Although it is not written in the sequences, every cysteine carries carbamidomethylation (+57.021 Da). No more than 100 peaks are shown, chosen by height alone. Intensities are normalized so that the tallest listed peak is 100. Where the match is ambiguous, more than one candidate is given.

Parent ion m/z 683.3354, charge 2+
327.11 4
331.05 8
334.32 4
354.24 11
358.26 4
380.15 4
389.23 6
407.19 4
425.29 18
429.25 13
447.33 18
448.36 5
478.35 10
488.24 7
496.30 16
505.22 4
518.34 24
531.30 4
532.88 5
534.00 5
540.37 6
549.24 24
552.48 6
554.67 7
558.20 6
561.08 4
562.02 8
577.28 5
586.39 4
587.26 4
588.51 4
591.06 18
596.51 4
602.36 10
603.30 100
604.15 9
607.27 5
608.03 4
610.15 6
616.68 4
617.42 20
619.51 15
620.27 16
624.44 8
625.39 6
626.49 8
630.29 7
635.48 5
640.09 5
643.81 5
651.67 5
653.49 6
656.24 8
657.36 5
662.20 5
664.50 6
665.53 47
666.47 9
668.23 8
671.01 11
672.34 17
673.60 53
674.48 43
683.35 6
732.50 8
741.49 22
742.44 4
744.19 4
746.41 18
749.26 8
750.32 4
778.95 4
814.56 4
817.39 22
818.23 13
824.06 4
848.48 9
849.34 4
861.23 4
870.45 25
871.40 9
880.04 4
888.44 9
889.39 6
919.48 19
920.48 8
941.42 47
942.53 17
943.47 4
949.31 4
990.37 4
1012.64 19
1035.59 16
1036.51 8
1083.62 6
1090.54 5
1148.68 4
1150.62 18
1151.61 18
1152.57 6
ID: SQDFAAEVAAQTK
Assignment confidence: very high, 99%
Modified residues: none; Molecular formula: C58H92N16O22; Monoisotopic mass: 1364.6572 Da; Error: -0.7 ppm; From protein: Elongation factor Ts, mitochondrial (EFTS, A0A8T2V4G2); Location: 280-292; Protein's organism: Ceratopteris richardii
Labelled peaks: 358.26 = y3-H2O; 429.25 = y4-H2O; 447.33 = y4; 448.36 = y4 M+1; 478.35 = b4; 518.34 = y5; 531.30 = b5-H2O; 549.24 = b5; 602.36 = b6-H2O; 603.30 = b6-NH3; 604.15 = b6-NH3 M+1; 617.42 = y6; 620.27 = b6; 746.41 = y7; 749.26 = b7; 750.32 = b7 M+1; 817.39 = y8; 818.23 = y8 M+1; 848.48 = b8; 849.34 = b8 M+1; 888.44 = y9; 889.39 = y9 M+1; 919.48 = b9; 920.48 = b9 M+1; 1035.59 = y10; 1036.51 = y10 M+1; 1090.54 = a11; 1150.62 = y11

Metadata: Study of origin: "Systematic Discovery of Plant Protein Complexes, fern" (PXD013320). The sample under study is from Ceratopteris richardii. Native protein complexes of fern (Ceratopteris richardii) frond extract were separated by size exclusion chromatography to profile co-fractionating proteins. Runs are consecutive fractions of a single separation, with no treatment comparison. Experimental condition: run type: fraction series; material: frond extract; extract: native extract, size exclusion chromatography. The sample was digested using trypsin. Instrument: Orbitrap Fusion. Expect fragment mass errors of up to 0.5 m/z.